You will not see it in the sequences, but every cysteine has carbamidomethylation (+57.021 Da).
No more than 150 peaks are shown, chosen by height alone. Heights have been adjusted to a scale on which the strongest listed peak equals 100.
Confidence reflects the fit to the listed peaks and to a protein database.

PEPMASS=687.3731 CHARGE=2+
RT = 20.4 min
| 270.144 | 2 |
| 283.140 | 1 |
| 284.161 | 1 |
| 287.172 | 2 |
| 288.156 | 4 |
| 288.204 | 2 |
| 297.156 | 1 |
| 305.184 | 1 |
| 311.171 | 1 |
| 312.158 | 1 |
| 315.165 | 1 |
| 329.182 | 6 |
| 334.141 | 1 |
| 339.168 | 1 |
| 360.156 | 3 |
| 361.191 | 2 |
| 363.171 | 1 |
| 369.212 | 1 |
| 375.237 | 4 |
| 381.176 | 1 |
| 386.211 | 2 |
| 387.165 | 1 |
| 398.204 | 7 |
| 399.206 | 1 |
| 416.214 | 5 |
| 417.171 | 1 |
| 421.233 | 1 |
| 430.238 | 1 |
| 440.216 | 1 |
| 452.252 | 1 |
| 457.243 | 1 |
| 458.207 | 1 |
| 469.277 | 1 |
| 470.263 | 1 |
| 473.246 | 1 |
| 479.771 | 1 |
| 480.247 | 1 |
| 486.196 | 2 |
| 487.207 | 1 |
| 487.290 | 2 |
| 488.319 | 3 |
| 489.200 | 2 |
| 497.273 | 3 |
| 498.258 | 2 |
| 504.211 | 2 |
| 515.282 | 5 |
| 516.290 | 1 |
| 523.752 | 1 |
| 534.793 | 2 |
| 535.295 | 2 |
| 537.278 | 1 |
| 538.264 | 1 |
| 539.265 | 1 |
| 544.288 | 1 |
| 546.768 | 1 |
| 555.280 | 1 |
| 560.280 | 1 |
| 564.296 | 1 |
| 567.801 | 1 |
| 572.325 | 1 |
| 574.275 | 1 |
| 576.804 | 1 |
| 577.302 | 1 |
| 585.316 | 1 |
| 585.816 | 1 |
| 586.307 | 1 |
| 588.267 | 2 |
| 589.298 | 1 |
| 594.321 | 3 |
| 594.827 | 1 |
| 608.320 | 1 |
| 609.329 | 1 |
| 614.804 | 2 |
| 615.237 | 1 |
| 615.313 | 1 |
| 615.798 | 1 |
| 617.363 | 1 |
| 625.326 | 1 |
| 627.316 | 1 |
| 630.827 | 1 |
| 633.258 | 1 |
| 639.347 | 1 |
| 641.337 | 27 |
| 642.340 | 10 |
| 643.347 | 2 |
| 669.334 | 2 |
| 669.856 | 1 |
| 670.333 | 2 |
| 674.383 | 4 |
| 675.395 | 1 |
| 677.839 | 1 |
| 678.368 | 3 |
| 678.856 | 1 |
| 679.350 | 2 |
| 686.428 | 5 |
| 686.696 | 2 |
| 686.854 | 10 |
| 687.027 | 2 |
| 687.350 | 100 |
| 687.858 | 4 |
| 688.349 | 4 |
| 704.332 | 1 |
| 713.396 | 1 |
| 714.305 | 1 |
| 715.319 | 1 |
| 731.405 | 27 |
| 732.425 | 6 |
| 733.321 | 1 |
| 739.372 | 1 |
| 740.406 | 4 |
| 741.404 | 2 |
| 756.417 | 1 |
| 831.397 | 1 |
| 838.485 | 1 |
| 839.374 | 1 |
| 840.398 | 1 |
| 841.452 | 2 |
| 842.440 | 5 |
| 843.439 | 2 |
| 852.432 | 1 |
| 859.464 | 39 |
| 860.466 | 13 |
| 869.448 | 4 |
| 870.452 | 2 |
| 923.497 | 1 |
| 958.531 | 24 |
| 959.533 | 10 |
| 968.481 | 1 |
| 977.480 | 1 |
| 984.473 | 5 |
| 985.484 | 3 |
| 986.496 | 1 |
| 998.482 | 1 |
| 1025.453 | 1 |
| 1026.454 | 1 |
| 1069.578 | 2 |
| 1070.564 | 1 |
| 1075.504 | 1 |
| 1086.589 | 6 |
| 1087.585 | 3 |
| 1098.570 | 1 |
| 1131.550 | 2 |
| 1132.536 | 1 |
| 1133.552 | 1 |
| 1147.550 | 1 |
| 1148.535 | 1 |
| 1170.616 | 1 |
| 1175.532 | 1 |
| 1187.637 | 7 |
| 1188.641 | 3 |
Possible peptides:
* SVTQVQGGELSLR | 99%
Precursor mass error: +0.4 ppm; Bonds covered: 10 of 12; Species: Myxococcus xanthus; Order not shown by the fragments: S1-V2, L12-R13
Annotation:
mz,ion
270.144,b3-18
288.156,b3
288.204,y2
329.182,y6-17^2+
375.237,y3
398.204,b4-18
399.206,b4-18 iso1
416.214,b4
421.233,y8-18^2+
430.238,y8^2+
457.243,internal-TQVQ
479.771,y9^2+
487.290,a5
488.319,y4
497.273,b5-18
498.258,b5-17
515.282,b5
516.290,b5 iso1
534.793,y10-18^2+
535.295,y10-18^2+ iso1
585.316,y11-18^2+
585.816,y11-18^2+ iso1
594.321,y11^2+
594.827,y11^2+ iso1
617.363,y5
625.326,b6-18
674.383,y6
678.368,prec-18^2+
678.856,prec-17^2+
713.396,y7-18
731.405,y7
739.372,b8-18
841.452,y8-18
842.440,y8-17
843.439,y8-17 iso1
859.464,y8
860.466,y8 iso1
958.531,y9
959.533,y9 iso1
1086.589,y10
1087.585,y10 iso1
1170.616,y11-17
1187.637,y11
1188.641,y11 iso1
Probably mixed in: SGPFDEVPASPNR, 2+, precursor 686.83. Ions: y4 473.246, b5 504.211, y5 544.288, y6 641.337, y7 740.406, y8 869.448, y9 984.473, y10 1131.550

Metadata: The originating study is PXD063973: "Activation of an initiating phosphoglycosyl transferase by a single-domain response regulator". The specimen is from Myxococcus xanthus DK 1622. Experimental condition: strain: DK1622 background; material: cells. The digesting enzyme was trypsin. Mass spectrometer Orbitrap Exploris 480, fragmentation HCD.